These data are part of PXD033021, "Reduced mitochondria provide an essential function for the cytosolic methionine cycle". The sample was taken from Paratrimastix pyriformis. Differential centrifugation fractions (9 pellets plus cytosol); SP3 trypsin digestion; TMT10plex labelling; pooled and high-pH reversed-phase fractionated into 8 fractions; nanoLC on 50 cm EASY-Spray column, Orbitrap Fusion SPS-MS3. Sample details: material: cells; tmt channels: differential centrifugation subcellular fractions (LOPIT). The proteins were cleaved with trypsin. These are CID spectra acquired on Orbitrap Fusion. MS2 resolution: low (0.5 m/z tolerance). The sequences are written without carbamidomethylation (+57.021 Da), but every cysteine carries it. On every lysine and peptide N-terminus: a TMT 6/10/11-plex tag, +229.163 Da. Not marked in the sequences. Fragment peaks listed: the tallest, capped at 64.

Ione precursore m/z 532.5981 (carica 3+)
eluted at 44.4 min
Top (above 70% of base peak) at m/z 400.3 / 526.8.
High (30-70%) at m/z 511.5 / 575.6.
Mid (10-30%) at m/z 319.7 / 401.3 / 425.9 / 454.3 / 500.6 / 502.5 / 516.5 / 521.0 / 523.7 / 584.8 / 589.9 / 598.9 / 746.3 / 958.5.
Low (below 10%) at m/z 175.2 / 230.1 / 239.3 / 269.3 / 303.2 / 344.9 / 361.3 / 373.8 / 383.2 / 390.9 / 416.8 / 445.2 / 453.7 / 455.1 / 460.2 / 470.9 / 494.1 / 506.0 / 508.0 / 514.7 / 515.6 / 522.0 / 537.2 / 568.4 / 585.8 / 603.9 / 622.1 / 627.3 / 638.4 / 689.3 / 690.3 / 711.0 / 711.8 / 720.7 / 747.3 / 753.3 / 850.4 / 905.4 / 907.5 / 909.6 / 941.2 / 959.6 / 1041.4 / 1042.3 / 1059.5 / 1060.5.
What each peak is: y1+ at 175.2, y3+ at 303.2, y6++ at 319.7, b1+ at 361.3, y4-NH3+ at 383.2, y4+ at 400.3, y4+ 13C at 401.3, y8++ at 425.9, y9++ at 454.3, b2+ at 460.2, y10++ at 511.5, prec-H2O+++ at 526.8, y5+ at 537.2, b9-H2O++ at 589.9, b9++ at 598.9, y6+ at 638.4, b4+ at 689.3, b4+ 13C at 690.3, b5+ at 746.3, b5+ 13C at 747.3, y7+ at 753.3, y8+ at 850.4, y9+ at 907.5, b7+ at 958.5, b7+ 13C at 959.6, b8+ at 1059.5, b8+ 13C at 1060.5
Suggested sequence: MVDNGPDTHPGAR, probability 99%
Modifications: only the fixed ones | Elemental formula: C63[13C]4H107N20[15N]O22S | Precursor error: -0.0 ppm | Bond coverage: 11 of 12 | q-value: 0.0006 | Source protein: DNA-directed RNA polymerase subunit (PAPYR_1390, A0ABQ8USU9) | Location: 402-414 | Taxon: Paratrimastix pyriformis